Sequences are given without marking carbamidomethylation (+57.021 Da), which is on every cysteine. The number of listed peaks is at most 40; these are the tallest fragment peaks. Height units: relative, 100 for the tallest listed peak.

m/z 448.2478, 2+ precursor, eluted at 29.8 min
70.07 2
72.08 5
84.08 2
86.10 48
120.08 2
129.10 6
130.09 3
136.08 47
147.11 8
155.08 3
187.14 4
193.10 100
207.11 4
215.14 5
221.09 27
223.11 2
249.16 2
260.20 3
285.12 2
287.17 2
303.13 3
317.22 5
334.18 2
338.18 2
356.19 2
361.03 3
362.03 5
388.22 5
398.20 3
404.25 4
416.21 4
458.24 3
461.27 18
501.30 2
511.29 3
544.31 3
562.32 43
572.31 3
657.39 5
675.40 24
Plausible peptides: {"GYLTGSGLK": "99%"}
Formula: C40H66N10O13
Precursor error: -0.0 ppm
Backbone bonds with an ion: 7 of 8
Source protein: Phosphoribosylaminoimidazole-succinocarboxamide synthase (purC, Q0RB96)
Position in protein: 115-123
Precursor neutral mass: 894.481 Da
Peak assignments:
70.07 2 ?
72.08 5 ?
84.08 2 immonium K-17
86.10 48 immonium L/I
120.08 2 ?
129.10 6 y1-18
130.09 3 y1-17
136.08 47 immonium Y
147.11 8 y1
155.08 3 ?
187.14 4 internal LT-28
193.10 100 a2
207.11 4 ?
215.14 5 internal LT
221.09 27 b2
223.11 2 ?
249.16 2 ?
260.20 3 y2
285.12 2 ?
287.17 2 ?
303.13 3 internal TGSG
317.22 5 y3
334.18 2 b3
338.18 2 ?
356.19 2 ?
361.03 3 ?
362.03 5 ?
388.22 5 ?
398.20 3 ?
404.25 4 y4
416.21 4 ?
458.24 3 ?
461.27 18 y5
501.30 2 ?
511.29 3 ?
544.31 3 y6-18
562.32 43 y6
572.31 3 ?
657.39 5 y7-18
675.40 24 y7

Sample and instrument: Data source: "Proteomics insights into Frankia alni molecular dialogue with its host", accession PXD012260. The sample was prepared from Frankia alni ACN14a. Sample details: strain: ACN14a. The enzyme used for digestion was trypsin. Instrument for these spectra: Q Exactive.